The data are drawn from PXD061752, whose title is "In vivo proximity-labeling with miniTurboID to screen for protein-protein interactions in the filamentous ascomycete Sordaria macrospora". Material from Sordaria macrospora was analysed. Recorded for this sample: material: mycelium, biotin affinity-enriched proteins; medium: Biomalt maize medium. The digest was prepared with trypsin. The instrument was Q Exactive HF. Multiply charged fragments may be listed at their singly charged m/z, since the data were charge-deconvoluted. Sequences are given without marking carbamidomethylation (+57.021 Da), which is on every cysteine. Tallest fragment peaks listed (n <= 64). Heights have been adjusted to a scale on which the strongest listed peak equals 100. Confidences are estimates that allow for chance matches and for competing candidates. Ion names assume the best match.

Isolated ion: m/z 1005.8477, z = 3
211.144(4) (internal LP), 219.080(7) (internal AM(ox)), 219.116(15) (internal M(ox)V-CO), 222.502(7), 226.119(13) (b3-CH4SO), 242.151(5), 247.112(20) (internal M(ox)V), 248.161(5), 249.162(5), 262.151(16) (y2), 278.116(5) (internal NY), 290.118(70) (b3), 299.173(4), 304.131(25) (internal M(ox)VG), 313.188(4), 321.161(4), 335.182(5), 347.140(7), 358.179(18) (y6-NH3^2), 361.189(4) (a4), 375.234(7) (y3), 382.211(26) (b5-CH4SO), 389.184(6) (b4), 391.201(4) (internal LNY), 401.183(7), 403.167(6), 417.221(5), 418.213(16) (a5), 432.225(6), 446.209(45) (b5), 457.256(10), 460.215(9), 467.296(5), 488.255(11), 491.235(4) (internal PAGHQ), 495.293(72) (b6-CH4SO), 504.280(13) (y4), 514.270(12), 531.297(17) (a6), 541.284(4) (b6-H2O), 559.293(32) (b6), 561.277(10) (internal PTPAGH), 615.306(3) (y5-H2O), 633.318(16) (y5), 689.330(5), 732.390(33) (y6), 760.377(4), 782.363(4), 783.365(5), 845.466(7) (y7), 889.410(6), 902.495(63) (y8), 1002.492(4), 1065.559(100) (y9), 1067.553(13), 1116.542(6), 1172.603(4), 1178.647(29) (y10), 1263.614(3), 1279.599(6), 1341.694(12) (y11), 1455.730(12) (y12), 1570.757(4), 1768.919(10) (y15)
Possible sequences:
1. AAM(ox)VGLPTPAGHQAELNYIYGLVEELSR (firm, 99%)
Elemental formula: C134H211N35O42S
Matched intensity: 80%
Bond coverage: 16 of 27
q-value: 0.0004
Protein match: Uncharacterized protein (SMACR_05559, A0A8S8ZTV1)
Protein positions: 11-38
Protein's organism: Sordaria macrospora
Precursor neutral mass: 3014.521 Da
Termini: one end was not made by the enzyme
Order not shown by the fragments: A1-M3, P7-Q13, A14-L16, S27-R28